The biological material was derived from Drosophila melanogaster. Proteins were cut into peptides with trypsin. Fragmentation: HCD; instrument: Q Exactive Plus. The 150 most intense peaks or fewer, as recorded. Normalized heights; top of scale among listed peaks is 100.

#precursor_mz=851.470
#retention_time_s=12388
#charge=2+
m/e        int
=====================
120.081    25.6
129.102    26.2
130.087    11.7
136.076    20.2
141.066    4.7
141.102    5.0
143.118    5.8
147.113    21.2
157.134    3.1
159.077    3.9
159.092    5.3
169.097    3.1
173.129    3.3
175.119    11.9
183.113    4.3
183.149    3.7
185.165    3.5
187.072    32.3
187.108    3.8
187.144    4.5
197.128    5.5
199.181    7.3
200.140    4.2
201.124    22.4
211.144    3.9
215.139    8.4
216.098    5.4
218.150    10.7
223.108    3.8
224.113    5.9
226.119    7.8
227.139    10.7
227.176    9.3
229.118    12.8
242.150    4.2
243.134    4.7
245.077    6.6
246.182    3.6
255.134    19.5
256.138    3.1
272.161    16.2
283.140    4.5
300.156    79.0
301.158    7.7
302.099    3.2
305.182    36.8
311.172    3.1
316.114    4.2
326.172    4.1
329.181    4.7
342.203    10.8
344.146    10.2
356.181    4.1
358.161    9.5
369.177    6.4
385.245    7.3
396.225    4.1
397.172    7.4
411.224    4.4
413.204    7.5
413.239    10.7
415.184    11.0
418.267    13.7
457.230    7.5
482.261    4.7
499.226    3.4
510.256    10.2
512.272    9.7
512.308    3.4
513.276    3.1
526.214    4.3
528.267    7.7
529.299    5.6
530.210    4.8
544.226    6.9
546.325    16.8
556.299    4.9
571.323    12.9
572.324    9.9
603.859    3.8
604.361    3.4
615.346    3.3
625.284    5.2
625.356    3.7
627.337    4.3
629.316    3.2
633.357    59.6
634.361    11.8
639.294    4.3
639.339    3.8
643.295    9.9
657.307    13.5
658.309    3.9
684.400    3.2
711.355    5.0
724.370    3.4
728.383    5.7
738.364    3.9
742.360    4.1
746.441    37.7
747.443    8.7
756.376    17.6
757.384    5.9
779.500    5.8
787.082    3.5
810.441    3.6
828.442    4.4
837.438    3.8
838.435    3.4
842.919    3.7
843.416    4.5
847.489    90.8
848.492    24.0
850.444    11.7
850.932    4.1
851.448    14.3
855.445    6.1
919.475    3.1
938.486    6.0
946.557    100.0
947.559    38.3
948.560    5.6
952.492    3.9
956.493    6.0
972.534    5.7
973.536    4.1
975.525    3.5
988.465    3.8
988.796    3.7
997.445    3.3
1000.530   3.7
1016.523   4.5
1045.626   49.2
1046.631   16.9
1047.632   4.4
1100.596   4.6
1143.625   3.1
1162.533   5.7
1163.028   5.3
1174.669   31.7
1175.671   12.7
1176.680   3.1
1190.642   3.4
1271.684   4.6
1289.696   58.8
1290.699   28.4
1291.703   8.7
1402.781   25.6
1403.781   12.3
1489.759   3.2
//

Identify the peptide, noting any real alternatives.
1. GEILDEVVTLSQISAK | 0.99

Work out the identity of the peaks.
946.557 -> y(9), 847.489 -> y(8), 300.156 -> b(3), 633.357 -> y(6), 1289.696 -> y(12), 1045.626 -> y(10), 947.559 -> y(9) iso1, 746.441 -> y(7), 305.182 -> y(3), 187.072 -> b(2), 1174.669 -> y(11), 1290.699 -> y(12) iso1, 129.102 -> y(1)-H2O, 1402.781 -> y(13), 848.492 -> y(8) iso1, 201.124 -> y(2)-NH3, 147.113 -> y(1), 756.376 -> b(7), 1046.631 -> y(10) iso1, 546.325 -> y(5), 272.161 -> a(3), 418.267 -> y(4), 657.307 -> b(6), 229.118 -> LD internal, 1175.671 -> y(11) iso1, 1403.781 -> y(13) iso1, 634.361 -> y(6) iso1, 130.087 -> y(1)-NH3, 342.203 -> ILD internal, 218.150 -> y(2), 413.239 -> b(4), 510.256 -> b(5)-H2O, 344.146 -> DEV internal, 358.161 -> LDE internal, 227.176 -> IL internal, 1291.703 -> y(12) iso2, 747.443 -> y(7) iso1, 215.139 -> TL internal, 301.158 -> b(3) iso1, 528.267 -> b(5), 457.230 -> LDEV internal, 199.181 -> IL-CO internal, 385.245 -> a(4), 245.077 -> DE internal, 855.445 -> b(8), 956.493 -> b(9), 938.486 -> b(9)-H2O, 757.384 -> b(7) iso1, 728.383 -> a(7), 948.560 -> y(9) iso2, 529.299 -> y(5)-NH3, 197.128 -> TL-H2O internal, 216.098 -> SQ internal, 243.134 -> EI internal, 329.181 -> LSQ internal, 1271.684 -> y(12)-H2O, 187.144 -> TL-CO internal, 1047.632 -> y(10) iso2, 639.294 -> b(6)-H2O, 242.150 -> QI internal, 200.140 -> y(2)-H2O, 159.077 -> a(2), 658.309 -> b(6) iso1, 738.364 -> b(7)-H2O, 837.438 -> b(8)-H2O, 838.435 -> b(8)-H2O iso1, 615.346 -> y(6)-H2O, 629.316 -> a(6), 311.172 -> LSQ-H2O internal, 1176.680 -> y(11) iso2

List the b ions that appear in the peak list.
b2, b3, b4, b5, b6, b7, b8 and b9.

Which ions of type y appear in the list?
y1, y2, y3, y4, y5, y6, y7, y8, y9, y10, y11, y12 and y13.